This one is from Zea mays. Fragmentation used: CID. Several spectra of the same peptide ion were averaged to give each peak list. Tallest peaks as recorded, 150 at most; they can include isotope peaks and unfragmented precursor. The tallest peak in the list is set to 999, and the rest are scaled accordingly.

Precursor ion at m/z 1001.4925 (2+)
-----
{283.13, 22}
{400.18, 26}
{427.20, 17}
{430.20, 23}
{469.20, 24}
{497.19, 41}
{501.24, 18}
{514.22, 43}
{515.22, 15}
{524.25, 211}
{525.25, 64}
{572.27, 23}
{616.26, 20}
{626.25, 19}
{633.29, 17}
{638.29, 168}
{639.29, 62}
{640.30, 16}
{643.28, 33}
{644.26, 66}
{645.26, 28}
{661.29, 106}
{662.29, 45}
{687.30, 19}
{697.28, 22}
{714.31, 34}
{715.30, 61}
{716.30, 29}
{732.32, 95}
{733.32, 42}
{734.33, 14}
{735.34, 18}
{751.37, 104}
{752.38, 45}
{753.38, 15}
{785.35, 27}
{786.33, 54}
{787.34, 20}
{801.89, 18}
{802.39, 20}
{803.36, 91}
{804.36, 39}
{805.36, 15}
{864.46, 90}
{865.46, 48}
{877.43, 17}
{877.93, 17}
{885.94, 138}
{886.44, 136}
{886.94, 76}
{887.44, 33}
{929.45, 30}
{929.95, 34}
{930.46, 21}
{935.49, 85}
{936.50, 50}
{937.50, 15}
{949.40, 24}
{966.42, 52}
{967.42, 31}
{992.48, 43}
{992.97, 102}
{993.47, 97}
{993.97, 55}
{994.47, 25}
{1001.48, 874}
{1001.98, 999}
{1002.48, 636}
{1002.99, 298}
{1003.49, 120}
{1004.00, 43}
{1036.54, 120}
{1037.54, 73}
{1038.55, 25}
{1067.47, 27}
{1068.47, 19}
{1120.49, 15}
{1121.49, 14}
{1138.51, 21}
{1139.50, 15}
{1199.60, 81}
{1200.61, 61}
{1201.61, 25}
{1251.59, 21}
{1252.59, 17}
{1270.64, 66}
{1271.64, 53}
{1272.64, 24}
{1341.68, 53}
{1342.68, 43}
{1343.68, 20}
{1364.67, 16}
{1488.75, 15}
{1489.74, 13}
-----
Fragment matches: 1001.98: prec^2 M+1; 1001.48: prec^2; 1002.48: prec^2 M+2; 1002.99: prec^2 M+3; 524.25: y4; 638.29: y5; 885.94: y16^2; 886.44: y16^2 M+1; 1036.54: y9; 661.29: b7; 751.37: y6; 992.97: prec-17^2; 993.47: prec-17^2 M+1; 732.32: b8; 803.36: b9; 864.46: y7; 935.49: y8; 1199.60: y10; 886.94: y16^2 M+2; 1037.54: y9 M+1; 644.26: b7-17; 1270.64: y11; 525.25: y4 M+1; 639.29: y5 M+1; 715.30: b8-17; 1200.61: y10 M+1; 993.97: prec-17^2 M+2; 786.33: b9-17; 1341.68: y12; 1271.64: y11 M+1; 966.42: b10; 936.50: y8 M+1; 865.46: y7 M+1; 662.29: b7 M+1; 752.38: y6 M+1; 1342.68: y12 M+1; 992.48: prec-18^2; 514.22: b6; 733.32: b8 M+1; 497.19: b6-17; 804.36: b9 M+1; 929.95: y17^2 M+1; 714.31: b8-18; 643.28: b7-18; 887.44: y16^2 M+3; 967.42: b10 M+1; 929.45: y17^2; 716.30: b8-17 M+1; 645.26: b7-17 M+1; 785.35: b9-18; 1067.47: b11; 400.18: b5; 994.47: prec-17^2 M+3; 1201.61: y10 M+2; 1038.55: y9 M+2; 1272.64: y11 M+2; 949.40: b10-17; 430.20: internal PANF; 572.27: internal PANFAA; 283.13: internal PAN; 1251.59: b13; 1138.51: b12; 930.46: y17^2 M+2; 802.39: y14^2 M+1; 787.34: b9-17 M+1; 1343.68: y12 M+2; 1068.47: b11 M+1; 801.89: y14^2; 501.24: internal PANFA; 633.29: a7; 877.93: y16-17^2 M+1; 1252.59: b13 M+1; 877.43: y16-17^2; 427.20: y3; 640.30: y5 M+2; 1364.67: b14; 1120.49: b12-18; 753.38: y6 M+2; 805.36: b9 M+2; 937.50: y8 M+2; 515.22: b6 M+1; 1488.75: y13; 1139.50: b12 M+1; 734.33: b8 M+2; 1121.49: b12-18 M+1; 1489.74: y13 M+1
Likeliest peptide: SGSPANFAAYTALLNPHDR (99%)
Molecular formula: C88H132N26O28
Calculated mass: 2000.9704 Da
Bond coverage: 14 of 18